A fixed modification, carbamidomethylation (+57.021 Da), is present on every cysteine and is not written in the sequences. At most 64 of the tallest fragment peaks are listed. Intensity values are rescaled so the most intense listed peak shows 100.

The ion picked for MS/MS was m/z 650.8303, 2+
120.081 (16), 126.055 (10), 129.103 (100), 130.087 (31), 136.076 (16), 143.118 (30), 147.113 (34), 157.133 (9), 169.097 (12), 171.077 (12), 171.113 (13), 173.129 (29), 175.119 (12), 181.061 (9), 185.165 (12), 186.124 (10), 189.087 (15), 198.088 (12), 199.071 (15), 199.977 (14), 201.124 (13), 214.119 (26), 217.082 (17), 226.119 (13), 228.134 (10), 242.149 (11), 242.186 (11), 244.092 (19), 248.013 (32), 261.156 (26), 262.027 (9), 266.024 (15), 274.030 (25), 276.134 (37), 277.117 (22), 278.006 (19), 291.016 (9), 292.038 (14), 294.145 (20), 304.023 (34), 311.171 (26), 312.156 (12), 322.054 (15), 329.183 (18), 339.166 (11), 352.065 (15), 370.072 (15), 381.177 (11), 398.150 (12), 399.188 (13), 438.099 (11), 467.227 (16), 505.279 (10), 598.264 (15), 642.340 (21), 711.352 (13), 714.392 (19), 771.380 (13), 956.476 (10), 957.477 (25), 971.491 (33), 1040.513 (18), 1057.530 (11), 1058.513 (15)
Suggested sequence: unknown
Measured neutral mass: 1299.646 Da

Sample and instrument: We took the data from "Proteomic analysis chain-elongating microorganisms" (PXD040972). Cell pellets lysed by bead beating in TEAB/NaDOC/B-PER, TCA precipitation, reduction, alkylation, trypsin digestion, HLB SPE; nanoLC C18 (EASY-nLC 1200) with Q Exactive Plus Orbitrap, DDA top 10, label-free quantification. Sample conditions: organism: Clostridium kluyveri-dominated enrichment culture; material: cell pellet; medium: mineral medium. Proteolysis: trypsin. Which fragmentation method? HCD.